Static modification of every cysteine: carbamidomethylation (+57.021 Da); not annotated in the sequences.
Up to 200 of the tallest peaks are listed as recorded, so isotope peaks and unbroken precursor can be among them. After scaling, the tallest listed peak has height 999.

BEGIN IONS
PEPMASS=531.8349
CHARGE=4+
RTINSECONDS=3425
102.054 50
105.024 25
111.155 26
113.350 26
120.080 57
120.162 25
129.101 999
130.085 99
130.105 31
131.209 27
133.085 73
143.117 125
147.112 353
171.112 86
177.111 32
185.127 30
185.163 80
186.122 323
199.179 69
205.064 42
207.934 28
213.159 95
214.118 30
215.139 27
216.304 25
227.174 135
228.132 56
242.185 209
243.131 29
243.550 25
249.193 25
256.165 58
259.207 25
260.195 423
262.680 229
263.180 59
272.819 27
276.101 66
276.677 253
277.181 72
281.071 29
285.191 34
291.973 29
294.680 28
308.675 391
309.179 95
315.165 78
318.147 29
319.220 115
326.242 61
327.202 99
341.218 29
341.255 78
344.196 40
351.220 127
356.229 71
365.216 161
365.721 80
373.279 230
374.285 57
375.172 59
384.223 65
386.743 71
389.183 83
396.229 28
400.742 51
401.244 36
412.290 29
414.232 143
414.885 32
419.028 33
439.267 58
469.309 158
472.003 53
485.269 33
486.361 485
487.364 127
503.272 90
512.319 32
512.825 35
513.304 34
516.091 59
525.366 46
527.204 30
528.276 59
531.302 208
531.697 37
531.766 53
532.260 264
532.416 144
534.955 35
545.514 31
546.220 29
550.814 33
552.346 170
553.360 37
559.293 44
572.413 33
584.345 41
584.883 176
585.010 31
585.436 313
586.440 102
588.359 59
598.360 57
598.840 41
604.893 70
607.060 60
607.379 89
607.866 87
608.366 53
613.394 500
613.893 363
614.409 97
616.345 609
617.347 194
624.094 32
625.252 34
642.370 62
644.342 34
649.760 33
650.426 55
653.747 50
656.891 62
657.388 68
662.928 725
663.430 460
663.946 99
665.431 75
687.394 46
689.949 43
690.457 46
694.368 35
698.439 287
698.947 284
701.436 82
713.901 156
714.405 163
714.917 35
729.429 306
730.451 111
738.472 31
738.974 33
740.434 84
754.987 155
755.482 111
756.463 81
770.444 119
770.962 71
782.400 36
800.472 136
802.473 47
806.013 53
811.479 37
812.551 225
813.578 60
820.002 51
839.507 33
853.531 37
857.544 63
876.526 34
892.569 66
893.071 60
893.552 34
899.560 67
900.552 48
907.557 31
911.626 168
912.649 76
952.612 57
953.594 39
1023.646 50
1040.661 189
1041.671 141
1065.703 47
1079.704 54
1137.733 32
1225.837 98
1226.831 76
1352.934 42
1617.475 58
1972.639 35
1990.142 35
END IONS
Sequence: LKVAGM[Oxidation]LAVGKEVNLVLLLK [0.99]
Molecular formula: C98H178N24O25S
Theoretical neutral mass: 2123.3116 Da
Precursor error: -0.5 ppm
Explained intensity: 67%
Observed mass: 2123.310 Da
Residues the ladder does not order: L1-K2
Assignments: 129.101 -> y1-H2O, 662.928 -> y12(2+), 616.345 -> b6, 613.394 -> y11(2+), 486.361 -> y4, 663.430 -> y12(2+) isotope, 260.195 -> y2, 308.675 -> b6(2+), 613.893 -> y11(2+) isotope, 147.112 -> y1, 186.122 -> int. GK, 585.436 -> y5, 729.429 -> b7, 698.439 -> y13(2+), 698.947 -> y13(2+) isotope, 373.279 -> y3, 812.551 -> y7, 242.185 -> b2, 617.347 -> b6 isotope, 1040.661 -> y9, 584.883 -> y10(2+), 552.346 -> b6-CH4SO, 911.626 -> y8, 714.405 -> b14(2+) isotope, 365.216 -> b7(2+), 469.309 -> b5, 713.901 -> b14(2+), 754.987 -> y14(2+), 414.232 -> int. VGKE, 1041.671 -> y9 isotope, 800.472 -> b8, 227.174 -> int. LL, 487.364 -> y4 isotope, 143.117 -> int. VA-CO, 770.444 -> b15(2+), 755.482 -> y14(2+) isotope, 586.440 -> y5 isotope, 327.202 -> int. VNL, 130.085 -> y1-NH3, 213.159 -> int. LV, 309.179 -> b6(2+) isotope, 171.112 -> int. VA, 389.183 -> int. AGM[Oxidation]L, 701.436 -> a7, 365.721 -> b7(2+) isotope, 185.163 -> int. LV-CO, 341.255 -> b3, 315.165 -> int. GKE, 665.431 -> b7-CH4SO, 356.229 -> int. KVAG, 199.179 -> int. LL-CO, 657.388 -> b13(2+) isotope, 276.101 -> int. AGM[Oxidation], 656.891 -> b13(2+), 326.242 -> int. LVL, 374.285 -> y3 isotope, 228.132 -> int. NL, 820.002 -> y15-NH3(2+), 400.742 -> b8(2+), 1023.646 -> y9-NH3, 102.054 -> imm(E), 205.064 -> int. GM[Oxidation], 598.840 -> b12-NH3(2+), 811.479 -> b16-NH3(2+), 401.244 -> b8(2+) isotope, 512.825 -> y9-NH3(2+) isotope, 285.191 -> int. VGK, 876.526 -> b17(2+), 512.319 -> y9-NH3(2+), 130.105 -> y1-H2O isotope, 214.118 -> int. VN, 185.127 -> int. LA, 412.290 -> b4, 341.218 -> int. LAVG, 318.147 -> int. GM[Oxidation]L

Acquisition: organism=Homo sapiens. The digest was prepared with trypsin. Peptides were fragmented with HCD.